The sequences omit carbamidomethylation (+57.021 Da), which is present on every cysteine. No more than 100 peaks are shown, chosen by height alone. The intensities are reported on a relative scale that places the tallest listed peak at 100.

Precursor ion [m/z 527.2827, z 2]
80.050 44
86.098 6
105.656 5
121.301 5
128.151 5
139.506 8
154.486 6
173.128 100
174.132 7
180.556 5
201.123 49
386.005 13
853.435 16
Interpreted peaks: 173.128 is a2, 174.132 is a2 M+1, 201.123 is b2, 853.435 is y8
ID: TVVSYNGVSK (prob. 60%) / something else (prob. 40%)
Observed mass: 1052.551 Da

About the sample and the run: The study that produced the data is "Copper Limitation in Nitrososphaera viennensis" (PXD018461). Derived from Nitrososphaera viennensis EN76. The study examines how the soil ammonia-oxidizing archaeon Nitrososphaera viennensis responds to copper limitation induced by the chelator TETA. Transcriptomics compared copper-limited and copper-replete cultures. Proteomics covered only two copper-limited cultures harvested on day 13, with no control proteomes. Enzyme used for proteolysis: trypsin. MS/MS acquired on Q Exactive Plus. These are deconvoluted peaks, so an ion of higher charge, the precursor included, can appear at its 1+ m/z.